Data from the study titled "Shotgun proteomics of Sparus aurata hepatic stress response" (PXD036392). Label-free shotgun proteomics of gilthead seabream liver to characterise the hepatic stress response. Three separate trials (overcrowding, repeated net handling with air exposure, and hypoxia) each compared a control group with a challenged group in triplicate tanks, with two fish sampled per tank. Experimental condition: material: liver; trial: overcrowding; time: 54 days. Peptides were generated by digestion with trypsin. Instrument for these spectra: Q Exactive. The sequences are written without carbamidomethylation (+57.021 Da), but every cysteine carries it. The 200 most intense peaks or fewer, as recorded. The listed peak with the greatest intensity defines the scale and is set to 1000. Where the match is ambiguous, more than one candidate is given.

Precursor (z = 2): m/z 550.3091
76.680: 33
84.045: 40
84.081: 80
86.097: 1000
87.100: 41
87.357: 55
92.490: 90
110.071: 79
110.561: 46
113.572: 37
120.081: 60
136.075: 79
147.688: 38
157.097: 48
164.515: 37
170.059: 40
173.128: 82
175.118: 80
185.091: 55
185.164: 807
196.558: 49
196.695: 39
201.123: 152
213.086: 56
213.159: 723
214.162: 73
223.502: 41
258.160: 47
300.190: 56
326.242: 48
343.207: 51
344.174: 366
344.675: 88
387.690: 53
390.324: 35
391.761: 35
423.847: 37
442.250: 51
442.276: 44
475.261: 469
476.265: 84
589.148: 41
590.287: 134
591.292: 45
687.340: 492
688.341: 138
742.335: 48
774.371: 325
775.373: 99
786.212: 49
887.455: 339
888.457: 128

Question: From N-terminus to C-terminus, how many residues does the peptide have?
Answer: A total of 11 residues.

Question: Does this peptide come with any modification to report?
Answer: Negative.

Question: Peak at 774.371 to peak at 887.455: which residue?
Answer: Observed 113.084, residue mass 113.084, matched to leucine or isoleucine (L/I).

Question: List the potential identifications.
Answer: LVISPDGGVSR
P(correct): 99%

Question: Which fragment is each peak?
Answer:
86.10: immonium L/I
87.10: immonium L/I 13C
157.10: internal GV
173.13: internal IS-CO
175.12: y(1)+
185.09: internal SP
185.16: a(2)+
201.12: internal IS
213.09: internal PD
213.16: b(2)+
214.16: b(2)+ 13C
300.19: internal VIS
326.24: b(3)+
343.21: y(3)-H2O+
344.17: y(7)++
344.68: y(7)++ 13C
387.69: y(8)++
475.26: y(5)+
476.27: y(5)+ 13C
590.29: y(6)+
591.29: y(6)+ 13C
687.34: y(7)+
688.34: y(7)+ 13C
774.37: y(8)+
775.37: y(8)+ 13C
887.46: y(9)+
888.46: y(9)+ 13C

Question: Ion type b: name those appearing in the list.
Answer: b2 and b3.

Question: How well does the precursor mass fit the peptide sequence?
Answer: With a calculated m/z of 550.3089, the error comes to +0.3 ppm.